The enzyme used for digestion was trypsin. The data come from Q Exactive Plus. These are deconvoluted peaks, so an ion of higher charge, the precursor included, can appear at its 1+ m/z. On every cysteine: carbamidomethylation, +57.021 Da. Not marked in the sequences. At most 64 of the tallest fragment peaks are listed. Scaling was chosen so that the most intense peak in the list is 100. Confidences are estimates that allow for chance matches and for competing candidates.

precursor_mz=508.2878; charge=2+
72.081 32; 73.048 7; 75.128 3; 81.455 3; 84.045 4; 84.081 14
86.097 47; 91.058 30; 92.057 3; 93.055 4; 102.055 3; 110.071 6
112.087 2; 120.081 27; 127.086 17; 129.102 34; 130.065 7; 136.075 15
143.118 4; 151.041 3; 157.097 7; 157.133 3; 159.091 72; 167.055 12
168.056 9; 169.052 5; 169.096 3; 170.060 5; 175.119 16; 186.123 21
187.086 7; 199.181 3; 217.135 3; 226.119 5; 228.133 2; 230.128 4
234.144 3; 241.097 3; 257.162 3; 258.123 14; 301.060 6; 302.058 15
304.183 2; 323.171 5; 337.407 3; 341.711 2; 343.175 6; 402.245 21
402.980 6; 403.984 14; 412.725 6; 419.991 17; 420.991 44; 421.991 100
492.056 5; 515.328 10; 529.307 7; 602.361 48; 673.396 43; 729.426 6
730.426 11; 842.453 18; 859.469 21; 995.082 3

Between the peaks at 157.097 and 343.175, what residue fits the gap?
With a residue mass of 186.079, tryptophan (W) matches the gap of 186.078.

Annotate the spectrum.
{"72.081": "immonium V", "86.097": "immonium L/I", "112.087": "immonium R-17", "129.102": "a2", "157.097": "b2", "159.091": "immonium W", "175.119": "y1", "228.133": "internal-GAV", "230.128": "internal-WA-28", "257.162": "y2-17", "258.123": "internal-WA", "343.175": "b3", "402.245": "y4", "515.328": "y5", "602.361": "y6", "673.396": "y7", "842.453": "y8-17", "859.469": "y8"}

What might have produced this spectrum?
#1 GVWASLGAVR 0.99